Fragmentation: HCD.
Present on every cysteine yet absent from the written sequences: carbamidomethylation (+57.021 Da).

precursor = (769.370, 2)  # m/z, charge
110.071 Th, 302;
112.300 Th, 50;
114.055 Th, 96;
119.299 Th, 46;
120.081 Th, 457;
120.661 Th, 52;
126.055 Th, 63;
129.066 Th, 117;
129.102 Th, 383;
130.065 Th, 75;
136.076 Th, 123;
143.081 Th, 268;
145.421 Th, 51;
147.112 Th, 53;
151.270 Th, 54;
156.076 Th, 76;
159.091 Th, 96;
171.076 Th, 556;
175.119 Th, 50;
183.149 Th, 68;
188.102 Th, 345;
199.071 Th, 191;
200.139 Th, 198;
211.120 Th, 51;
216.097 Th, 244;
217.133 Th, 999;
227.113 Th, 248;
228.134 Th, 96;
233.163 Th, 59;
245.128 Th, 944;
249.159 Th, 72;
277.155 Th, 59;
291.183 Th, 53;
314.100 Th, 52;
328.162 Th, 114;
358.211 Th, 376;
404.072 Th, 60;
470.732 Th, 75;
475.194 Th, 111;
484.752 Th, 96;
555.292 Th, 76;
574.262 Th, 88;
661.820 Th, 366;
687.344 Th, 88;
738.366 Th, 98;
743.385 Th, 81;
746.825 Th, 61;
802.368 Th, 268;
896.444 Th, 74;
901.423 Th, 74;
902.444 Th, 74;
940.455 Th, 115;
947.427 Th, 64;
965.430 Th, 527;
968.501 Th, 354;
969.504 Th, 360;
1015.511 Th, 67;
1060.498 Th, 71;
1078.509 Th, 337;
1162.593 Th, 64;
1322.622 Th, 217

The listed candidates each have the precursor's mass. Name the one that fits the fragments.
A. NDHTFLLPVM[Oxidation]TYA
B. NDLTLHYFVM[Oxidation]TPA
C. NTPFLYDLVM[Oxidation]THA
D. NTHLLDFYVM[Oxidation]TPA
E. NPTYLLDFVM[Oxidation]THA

(C)

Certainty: confident, 99%
Fragment matches:
227.113 → y2+ +HA
328.162 → y3+ +T
475.194 → y4+ +M[Oxidation]
574.262 → y5+ +V
687.344 → y6+ +L
802.368 → y7+ +D
965.430 → y8+ +Y
1078.509 → y9+ +L
1322.622 → y11+ +PF
661.820 → y11++
216.097 → b2+ +NT
947.427 → y8-H2O+
1060.498 → y9-H2O+
199.071 → b2-NH3+
555.292 → b5-H2O+
188.102 → a2+
358.211 → internal PFL
110.071 → imm. H
120.081 → imm. F
136.076 → imm. Y